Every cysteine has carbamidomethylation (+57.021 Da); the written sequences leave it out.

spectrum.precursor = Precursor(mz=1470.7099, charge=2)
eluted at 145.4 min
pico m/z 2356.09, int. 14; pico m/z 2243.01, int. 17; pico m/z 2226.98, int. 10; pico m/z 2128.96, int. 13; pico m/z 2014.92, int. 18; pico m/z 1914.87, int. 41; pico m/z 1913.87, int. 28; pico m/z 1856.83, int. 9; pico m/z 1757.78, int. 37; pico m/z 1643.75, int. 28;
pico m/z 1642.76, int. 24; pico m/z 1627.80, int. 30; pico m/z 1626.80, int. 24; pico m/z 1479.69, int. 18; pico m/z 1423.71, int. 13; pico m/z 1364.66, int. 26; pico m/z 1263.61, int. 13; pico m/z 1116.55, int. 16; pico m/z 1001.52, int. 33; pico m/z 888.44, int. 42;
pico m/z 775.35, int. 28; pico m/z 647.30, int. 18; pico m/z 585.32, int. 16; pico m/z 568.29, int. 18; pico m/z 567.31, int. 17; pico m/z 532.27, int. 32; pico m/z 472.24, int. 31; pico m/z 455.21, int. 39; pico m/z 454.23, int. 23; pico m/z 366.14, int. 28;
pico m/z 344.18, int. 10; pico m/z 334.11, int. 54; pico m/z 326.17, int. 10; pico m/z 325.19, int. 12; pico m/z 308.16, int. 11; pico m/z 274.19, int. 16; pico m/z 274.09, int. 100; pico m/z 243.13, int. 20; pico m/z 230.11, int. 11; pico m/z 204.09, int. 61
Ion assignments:
230.11  b2
243.13  int. LE
274.19  y2
325.19  b3-H2O
326.17  b3-NH3
344.18  int. TLE
454.23  b4-H2O
455.21  b4-NH3
472.24  b4
532.27  y4
567.31  b5-H2O
568.29  b5-NH3
585.32  b5
647.30  y5
775.35  y6
888.44  y7
1001.52  y8
1116.55  y9
1263.61  y10
1364.66  y11
1479.69  y12
1642.76  y13
1643.75  y13 isotope
1757.78  y14
1856.83  y15
1913.87  y16
1914.87  y16 isotope
2014.92  y17
2128.96  y18
2243.01  y19
2356.09  y20
Candidate: QTLEILNNTGVDYDTFDILQDEEVR (prob. 0.99)
Elemental formula: C127H198N32O48; Theoretical neutral mass: 2939.4036 Da; Intensity explained: 67%; Bond coverage: 20 of 24; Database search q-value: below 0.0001; Organism: Sparus aurata; Neutral mass: 2939.405 Da

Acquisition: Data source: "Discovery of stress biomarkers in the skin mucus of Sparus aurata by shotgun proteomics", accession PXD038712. Species: Sparus aurata. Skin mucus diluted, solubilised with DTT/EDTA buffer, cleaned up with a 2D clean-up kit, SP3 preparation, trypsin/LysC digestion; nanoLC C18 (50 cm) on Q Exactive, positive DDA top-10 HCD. The sample: material: skin mucus; treatment: hypoxia. The protease used was trypsin. Measured on Q Exactive.